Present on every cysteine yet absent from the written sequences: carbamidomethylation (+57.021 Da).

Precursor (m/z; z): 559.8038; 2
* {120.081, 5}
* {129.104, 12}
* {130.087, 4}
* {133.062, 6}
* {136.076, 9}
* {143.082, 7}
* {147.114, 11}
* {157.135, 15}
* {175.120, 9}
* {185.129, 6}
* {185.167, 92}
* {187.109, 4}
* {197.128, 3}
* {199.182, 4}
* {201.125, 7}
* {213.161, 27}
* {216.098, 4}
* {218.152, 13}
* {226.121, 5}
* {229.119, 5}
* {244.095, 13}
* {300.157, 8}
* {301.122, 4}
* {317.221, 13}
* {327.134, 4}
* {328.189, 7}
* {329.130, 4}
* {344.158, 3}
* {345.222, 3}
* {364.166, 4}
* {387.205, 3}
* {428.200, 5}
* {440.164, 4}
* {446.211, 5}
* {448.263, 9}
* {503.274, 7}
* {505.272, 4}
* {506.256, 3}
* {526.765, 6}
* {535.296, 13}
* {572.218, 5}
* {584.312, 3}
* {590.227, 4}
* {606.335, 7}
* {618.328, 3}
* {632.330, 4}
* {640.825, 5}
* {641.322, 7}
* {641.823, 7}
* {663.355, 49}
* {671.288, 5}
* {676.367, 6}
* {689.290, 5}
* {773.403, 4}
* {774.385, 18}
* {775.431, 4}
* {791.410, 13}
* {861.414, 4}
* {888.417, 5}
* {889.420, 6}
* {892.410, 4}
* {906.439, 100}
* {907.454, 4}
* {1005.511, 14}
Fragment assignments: 906.439 (y9) | 185.167 (a2) | 663.355 (y7) | 213.161 (b2) | 774.385 (y8-NH3) | 1005.511 (y10) | 244.095 (int DQ) | 218.152 (y2) | 791.410 (y8) | 535.296 (y5) | 317.221 (y3) | 129.104 (y1-H2O) | 147.114 (y1) | 448.263 (y4) | 606.335 (y6) | 201.125 (y2-NH3) | 328.189 (b3) | 889.420 (y9-NH3) | 773.403 (y8-H2O) | 216.098 (int GAS) | 130.087 (y1-NH3) | 584.312 (b6) | 344.158 (int QGAS) | 387.205 (y8-H2O++)
Peptide: LVDQGASMVAK
Confidence: 99%
Chemical formula: C47H83N13O16S
Calculated mass: 1117.5801 Da
Error: +11.5 ppm
Share of listed intensity explained: 68%
Cleavages seen: 10 of 10
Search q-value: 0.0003
Neutral mass: 1117.593 Da
Order taken from the database: none

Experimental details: Protein digestion was performed with trypsin. Mass spectrometer Orbitrap Fusion Lumos, fragmentation HCD.